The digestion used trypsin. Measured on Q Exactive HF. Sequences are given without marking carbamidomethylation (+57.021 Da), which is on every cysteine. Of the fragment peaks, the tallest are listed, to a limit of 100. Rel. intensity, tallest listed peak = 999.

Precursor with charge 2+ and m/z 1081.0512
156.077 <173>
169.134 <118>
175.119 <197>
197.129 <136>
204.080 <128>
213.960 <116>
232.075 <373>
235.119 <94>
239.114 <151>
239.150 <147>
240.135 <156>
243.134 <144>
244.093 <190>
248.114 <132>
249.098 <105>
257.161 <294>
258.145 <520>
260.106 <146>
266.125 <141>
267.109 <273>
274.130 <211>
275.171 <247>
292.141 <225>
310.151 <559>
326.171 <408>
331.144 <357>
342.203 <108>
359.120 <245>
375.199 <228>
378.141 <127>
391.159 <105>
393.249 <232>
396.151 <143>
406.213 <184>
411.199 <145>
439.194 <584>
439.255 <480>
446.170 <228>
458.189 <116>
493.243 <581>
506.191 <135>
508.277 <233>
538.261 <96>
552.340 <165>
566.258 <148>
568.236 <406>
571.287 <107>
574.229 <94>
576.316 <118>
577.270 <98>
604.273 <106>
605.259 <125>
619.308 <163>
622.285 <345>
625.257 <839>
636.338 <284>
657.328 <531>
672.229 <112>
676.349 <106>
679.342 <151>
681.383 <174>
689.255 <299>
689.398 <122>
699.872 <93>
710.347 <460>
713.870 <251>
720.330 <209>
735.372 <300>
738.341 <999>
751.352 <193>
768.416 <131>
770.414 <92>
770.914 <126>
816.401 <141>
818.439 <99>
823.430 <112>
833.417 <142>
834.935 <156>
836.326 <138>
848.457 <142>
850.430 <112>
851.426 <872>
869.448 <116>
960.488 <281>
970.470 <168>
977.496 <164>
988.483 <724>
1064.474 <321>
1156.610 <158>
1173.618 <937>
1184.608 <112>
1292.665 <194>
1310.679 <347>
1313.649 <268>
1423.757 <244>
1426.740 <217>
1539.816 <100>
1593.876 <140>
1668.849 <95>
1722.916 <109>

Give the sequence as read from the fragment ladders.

The precursor ion (m/z 1081.0512, charge 2+) has a neutral mass of 2160.088 Da.

The y ladder begins at 19.018 (water plus a proton) and is read from the C-terminus:
y2 275.171: +256.153 = tentatively K + Q, order unknown
y3 406.213: +131.042 = M
y4 493.243: +87.030 = S
y5 622.285: +129.042 = E
y6 735.372: +113.087 = L/I
y7 848.457: +113.085 = L/I
y8 977.496: +129.039 = E
y10 1173.618: +196.122 = tentatively P + V, order unknown
y11 1310.679: +137.061 = H
y12 1423.757: +113.078 = L/I
y14 1593.876: +170.119 = tentatively A + V, or G + L/I, order unknown
y15 1722.916: +129.040 = E
From the last y ion up to MH+: 438.18 = residues not identified by this step

b series | from N-terminus | start H+ (1.007):
b 310.151: +309.144 = residues not identified by this step
b 439.194: +129.043 = E
b 568.236: +129.042 = E
b 625.257: +57.021 = G
b 738.341: +113.084 = L/I
b 851.426: +113.085 = L/I
b 988.483: +137.057 = H
b 1184.608: +196.125 = tentatively P + V, order unknown
b 1313.649: +129.041 = E
b 1426.740: +113.091 = L/I
b 1539.816: +113.076 = L/I
b 1668.849: +129.033 = E

What the steps support is {309.144}EEGLLH{196.125}ELLESM{256.153}; they leave the rest open. L = Leu or Ile.

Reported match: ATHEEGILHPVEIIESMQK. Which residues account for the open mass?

309.144 = ATH (calculated 309.144)
196.125 = PV (calculated 196.121)
256.153 = QK (calculated 256.154)
Whole peptide: calculated 2160.089 Da, measured 2160.088.

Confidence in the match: 0.99
Peak annotations: 169.134 [int. PV-CO], 197.129 [int. PV], 235.119 [int. HP], 239.114 [int. TH], 243.134 [int. EI], 249.098 [int. HE-H2O], 257.161 [y2-H2O], 258.145 [y2-NH3], 260.106 [int. MQ], 267.109 [int. HE], 275.171 [y2], 292.141 [b3-H2O], 310.151 [b3], 326.171 [int. PVE], 342.203 [int. VEI], 378.141 [int. HEE-H2O], 396.151 [int. HEE], 406.213 [y3], 411.199 [a4], 439.194 [b4], 439.255 [int. PVEI], 493.243 [y4], 552.340 [int. PVEII], 568.236 [b5], 604.273 [y5-H2O], 605.259 [y5-NH3], 622.285 [y5], 625.257 [b6], 657.328 [b12++], 681.383 [int. PVEIIE], 710.347 [a7], 713.870 [b13++], 720.330 [b7-H2O], 735.372 [y6], 738.341 [b7], 770.414 [b14++], 770.914 [b14++ isotope], 823.430 [a8], 833.417 [b8-H2O], 834.935 [b15++], 848.457 [y7], 851.426 [b8], 869.448 [b16-H2O++], 960.488 [a9], 970.470 [b9-H2O], 977.496 [y8], 988.483 [b9], 1156.610 [a11], 1173.618 [y10], 1184.608 [b11], 1292.665 [y11-H2O], 1310.679 [y11], 1313.649 [b12], 1423.757 [y12], 1426.740 [b13], 1539.816 [b14], 1593.876 [y14], 1668.849 [b15], 1722.916 [y15]